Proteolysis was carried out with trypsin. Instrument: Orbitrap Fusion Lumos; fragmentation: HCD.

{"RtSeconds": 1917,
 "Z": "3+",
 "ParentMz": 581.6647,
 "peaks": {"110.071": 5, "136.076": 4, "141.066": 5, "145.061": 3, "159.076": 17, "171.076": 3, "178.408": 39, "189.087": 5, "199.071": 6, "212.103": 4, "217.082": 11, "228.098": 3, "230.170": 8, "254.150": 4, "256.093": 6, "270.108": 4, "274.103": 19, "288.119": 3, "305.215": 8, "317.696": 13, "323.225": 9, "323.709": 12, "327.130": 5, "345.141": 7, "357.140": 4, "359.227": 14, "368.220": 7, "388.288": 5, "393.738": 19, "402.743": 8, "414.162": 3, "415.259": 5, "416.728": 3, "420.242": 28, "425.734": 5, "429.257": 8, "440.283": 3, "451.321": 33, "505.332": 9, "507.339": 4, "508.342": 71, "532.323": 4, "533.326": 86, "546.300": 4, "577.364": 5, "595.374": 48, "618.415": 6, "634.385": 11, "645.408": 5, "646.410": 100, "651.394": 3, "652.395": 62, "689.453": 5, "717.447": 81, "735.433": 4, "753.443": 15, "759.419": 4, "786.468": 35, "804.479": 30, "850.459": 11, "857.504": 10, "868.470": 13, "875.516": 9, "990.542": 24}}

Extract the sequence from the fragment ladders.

The precursor sits at m/z 581.6647 with charge 3+, so the neutral mass is 1741.972 Da.

Reading the y ions from the C-terminus, with water plus a proton (19.018) as the start:
y1 451.321: +432.303 = K(+304.21)
y2 508.342: +57.021 = G
y3 595.374: +87.032 = S
y4 652.395: +57.021 = G
y5 753.443: +101.048 = T
y6 868.470: +115.027 = D
Remainder from the last y ion to MH+: 874.51 = an open gap

For the b series, read from the N-terminus and start from a proton (1.007):
b1 420.242: +419.235 = D with the terminal +304.21
b2 533.326: +113.084 = L/I
b3 646.410: +113.084 = L/I
b4 717.447: +71.037 = A
b5 804.479: +87.032 = S
b6 875.516: +71.037 = A
b7 990.542: +115.026 = D

Peptide matched to the spectrum: [TMTpro]-DILASADTGSGK[TMTpro], computed mass 1741.971 Da. Telling L from I takes more than these masses.

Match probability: 99%
Assignments: 451.32 (y1), 508.34 (y2), 595.37 (y3), 652.40 (y4), 753.44 (y5), 868.47 (y6), 420.24 (b1), 533.33 (b2), 646.41 (b3), 717.45 (b4), 804.48 (b5), 875.52 (b6), 990.54 (b7), 577.36 (y3-18), 634.39 (y4-18), 317.70 (y4-18(2+)), 735.43 (y5-18), 368.22 (y5-18(2+)), 850.46 (y6-18), 425.73 (y6-18(2+)), 786.47 (b5-18), 857.50 (b6-18), 505.33 (a2), 618.42 (a3), 689.45 (a4), 141.07 (AS-18 internal), 145.06 (GS internal), 159.08 (AS internal), 189.09 (DT-28 internal), 199.07 (DT-18 internal), 217.08 (DT internal), 256.09 (SAD-18 internal), 270.11 (ADT-18 internal), 274.10 (SAD internal), 288.12 (ADT internal), 345.14 (ASAD internal), 305.22 (whole tag)